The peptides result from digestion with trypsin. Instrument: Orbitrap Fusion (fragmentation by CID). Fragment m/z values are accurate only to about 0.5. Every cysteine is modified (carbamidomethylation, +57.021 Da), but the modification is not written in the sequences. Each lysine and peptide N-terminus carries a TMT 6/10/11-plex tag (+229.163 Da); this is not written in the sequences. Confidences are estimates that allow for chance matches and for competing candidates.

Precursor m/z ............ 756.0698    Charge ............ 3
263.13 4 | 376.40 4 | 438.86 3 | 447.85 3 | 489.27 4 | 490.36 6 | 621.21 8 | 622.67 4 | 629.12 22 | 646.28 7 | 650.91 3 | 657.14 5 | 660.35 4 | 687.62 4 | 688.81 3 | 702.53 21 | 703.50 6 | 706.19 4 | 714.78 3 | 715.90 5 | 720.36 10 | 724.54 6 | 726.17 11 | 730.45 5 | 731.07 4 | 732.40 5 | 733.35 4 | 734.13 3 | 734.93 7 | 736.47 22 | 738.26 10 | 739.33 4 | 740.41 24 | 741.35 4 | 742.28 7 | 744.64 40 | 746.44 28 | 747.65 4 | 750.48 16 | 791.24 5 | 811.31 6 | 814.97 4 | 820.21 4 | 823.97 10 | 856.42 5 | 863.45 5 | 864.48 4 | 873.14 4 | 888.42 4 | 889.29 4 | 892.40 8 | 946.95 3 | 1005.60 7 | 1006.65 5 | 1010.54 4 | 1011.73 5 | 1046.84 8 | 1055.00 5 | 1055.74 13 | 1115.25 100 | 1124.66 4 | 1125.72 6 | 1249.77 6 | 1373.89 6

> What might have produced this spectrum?
DSVDFVLHNFIEMNK (prob. 0.99)

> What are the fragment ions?
- 376.40: y1
- 490.36: y2
- 621.21: y3
- 629.12: b9++
- 646.28: b4
- 702.53: b10++
- 732.40: y4-H2O
- 750.48: y4
- 863.45: y5
- 892.40: b6
- 1005.60: b7
- 1006.65: b7 iso1
- 1010.54: y6

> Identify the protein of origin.
Vacuolar protein sorting-associated protein 35 (PAPYR_12477, A0ABQ8U1U7), residues 190 to 204.

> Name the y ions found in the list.
y1, y2, y3, y4, y5 and y6.